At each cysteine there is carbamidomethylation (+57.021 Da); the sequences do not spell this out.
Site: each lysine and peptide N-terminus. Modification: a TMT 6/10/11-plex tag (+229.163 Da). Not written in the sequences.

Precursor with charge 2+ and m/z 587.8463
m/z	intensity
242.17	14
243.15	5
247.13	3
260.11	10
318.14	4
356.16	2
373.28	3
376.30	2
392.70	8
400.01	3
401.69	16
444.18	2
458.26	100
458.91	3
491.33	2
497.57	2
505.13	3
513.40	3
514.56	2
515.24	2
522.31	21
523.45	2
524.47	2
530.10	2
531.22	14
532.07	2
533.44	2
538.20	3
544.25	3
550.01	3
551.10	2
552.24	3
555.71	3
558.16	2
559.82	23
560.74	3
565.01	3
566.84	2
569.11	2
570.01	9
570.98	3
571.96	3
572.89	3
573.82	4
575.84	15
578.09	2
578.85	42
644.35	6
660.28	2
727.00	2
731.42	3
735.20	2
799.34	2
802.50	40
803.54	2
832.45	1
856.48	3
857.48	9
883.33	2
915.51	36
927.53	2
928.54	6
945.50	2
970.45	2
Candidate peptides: {"TLAESALQL": "very strong, 99%"}
Modifications: only the fixed ones
Mass error: -2.3 ppm
Measured neutral mass: 1173.678 Da
Order not fixed by the main ion series: T1-A3, S5-A6, Q8-L9
Ion assignments: y2 +QL = 260.11; y3 +L = 373.28; y5 +SA = 531.22; b3 +TLA = 515.24; b4 +E = 644.35; b6 +SA = 802.50; b7 +L = 915.51; y2-H2O = 242.17; precursor-H2O++ = 578.85; y5 13C = 532.07; b6 13C = 803.54

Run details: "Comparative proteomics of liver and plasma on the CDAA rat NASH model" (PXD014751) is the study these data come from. Sample species: Rattus norvegicus. Sample details: strain: Han Wistar (RjHan:WI); time: 12 weeks on diet; diet: CDAA and CSAA animals mixed in one TMT plex. Enzyme: trypsin. Instrument: Orbitrap Fusion Lumos (fragmentation by CID). The fragment scans are low resolution (about ±0.5 m/z).